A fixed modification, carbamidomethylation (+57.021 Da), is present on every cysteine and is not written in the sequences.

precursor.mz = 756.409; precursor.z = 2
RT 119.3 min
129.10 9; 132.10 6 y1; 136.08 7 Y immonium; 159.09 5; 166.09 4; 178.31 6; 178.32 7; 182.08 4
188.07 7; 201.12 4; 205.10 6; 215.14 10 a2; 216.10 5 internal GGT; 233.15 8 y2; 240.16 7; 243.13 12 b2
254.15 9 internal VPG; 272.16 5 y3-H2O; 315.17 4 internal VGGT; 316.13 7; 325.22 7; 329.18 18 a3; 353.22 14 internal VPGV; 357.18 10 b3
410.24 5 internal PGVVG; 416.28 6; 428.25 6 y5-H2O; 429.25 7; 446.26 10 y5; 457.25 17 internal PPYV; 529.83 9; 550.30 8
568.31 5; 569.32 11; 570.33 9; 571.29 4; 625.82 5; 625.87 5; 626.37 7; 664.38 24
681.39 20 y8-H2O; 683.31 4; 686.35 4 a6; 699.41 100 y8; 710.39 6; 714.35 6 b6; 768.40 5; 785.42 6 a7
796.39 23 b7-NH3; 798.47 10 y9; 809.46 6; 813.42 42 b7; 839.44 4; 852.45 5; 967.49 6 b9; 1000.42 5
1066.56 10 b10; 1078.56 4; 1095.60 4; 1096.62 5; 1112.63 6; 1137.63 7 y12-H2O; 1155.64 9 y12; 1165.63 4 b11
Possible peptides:
  LENPPYVPGVVGGTL: 0.99
Mods: none
Matched intensity: 64%
Backbone bonds with an ion: 9 of 14
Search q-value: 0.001
From protein: Lysosomal alpha-glucosidase (GAA, P10253)
Organism: Homo sapiens
Observed mass: 1510.803 Da
Termini: one end was not made by the enzyme
Order not fixed by the main ion series: L1-E2, P4-Y6, P8-G9

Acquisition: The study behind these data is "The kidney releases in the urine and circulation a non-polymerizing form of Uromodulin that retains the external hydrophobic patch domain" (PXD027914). Source species: Homo sapiens. Sample conditions: method: Orbitrap Fusion Lumos, chymotrypsin digest, EThcD. Proteolytic enzyme: chymotrypsin. Fragmented by HCD.